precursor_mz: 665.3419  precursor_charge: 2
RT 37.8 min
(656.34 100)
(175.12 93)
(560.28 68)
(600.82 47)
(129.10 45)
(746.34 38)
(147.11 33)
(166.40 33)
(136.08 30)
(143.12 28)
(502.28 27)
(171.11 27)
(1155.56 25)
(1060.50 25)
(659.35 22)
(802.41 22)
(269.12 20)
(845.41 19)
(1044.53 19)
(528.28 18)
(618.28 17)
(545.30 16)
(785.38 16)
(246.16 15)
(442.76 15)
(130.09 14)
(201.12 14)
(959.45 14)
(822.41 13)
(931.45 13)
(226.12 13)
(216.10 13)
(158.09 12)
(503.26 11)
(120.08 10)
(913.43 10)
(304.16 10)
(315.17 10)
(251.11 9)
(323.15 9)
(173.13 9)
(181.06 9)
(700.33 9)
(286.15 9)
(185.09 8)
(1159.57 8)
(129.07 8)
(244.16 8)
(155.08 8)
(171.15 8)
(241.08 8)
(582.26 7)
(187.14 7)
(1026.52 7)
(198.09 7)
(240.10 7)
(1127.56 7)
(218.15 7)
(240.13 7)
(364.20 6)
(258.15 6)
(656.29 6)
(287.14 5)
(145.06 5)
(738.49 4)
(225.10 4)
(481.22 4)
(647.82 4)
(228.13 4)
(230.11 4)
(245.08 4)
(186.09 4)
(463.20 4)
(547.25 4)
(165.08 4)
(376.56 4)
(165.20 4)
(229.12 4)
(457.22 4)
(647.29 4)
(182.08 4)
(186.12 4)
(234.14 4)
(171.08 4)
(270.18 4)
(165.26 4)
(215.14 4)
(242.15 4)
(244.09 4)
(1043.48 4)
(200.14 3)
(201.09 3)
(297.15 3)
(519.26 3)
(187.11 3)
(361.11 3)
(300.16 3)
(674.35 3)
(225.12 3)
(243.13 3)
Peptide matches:
  AVVTNVQAENER - near certain, 99%
Modified residues: none
Formula: C54H92N18O21
Monoisotopic mass: 1328.6684 Da
Error: +0.6 ppm
Bonds covered: 9 of 11
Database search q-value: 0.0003
From protein: Protein bicaudal D homolog 1 (BICD1, Q96G01)
Species: Homo sapiens
Assignments: 143.12 [a2], 158.09 [y1-NH3], 171.11 [b2], 175.12 [y1], 270.18 [b3], 286.15 [y2-H2O], 287.14 [y2-NH3], 297.15 [VTN-H2O internal], 304.16 [y2], 315.17 [VTN internal], 547.25 [y4], 618.28 [y5], 656.34 [prec-H2O^2+], 746.34 [y6], 845.41 [y7], 959.45 [y8], 1026.52 [b10], 1043.48 [y9-NH3], 1060.50 [y9], 1127.56 [a11], 1155.56 [b11], 1159.57 [y10]
Probably mixed in: ERLEQEQLER/2 at m/z 665.34, with 528.28 [b4], 545.30 [y4], 674.35 [y5], 785.38 [b6], 802.41 [y6], 913.43 [b7], 931.45 [y7], 1044.53 [y8]

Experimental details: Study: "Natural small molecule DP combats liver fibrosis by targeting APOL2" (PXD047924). The specimen is from Homo sapiens. Experimental condition: strain: LX-2; material: hepatic stellate cell lysate (in vitro labeling); comparison: 10 µM DP-PT probe versus 10 µM DP-PT probe plus 50 µM DP. Peptides were produced with trypsin as the protease. Setup: Q Exactive, HCD.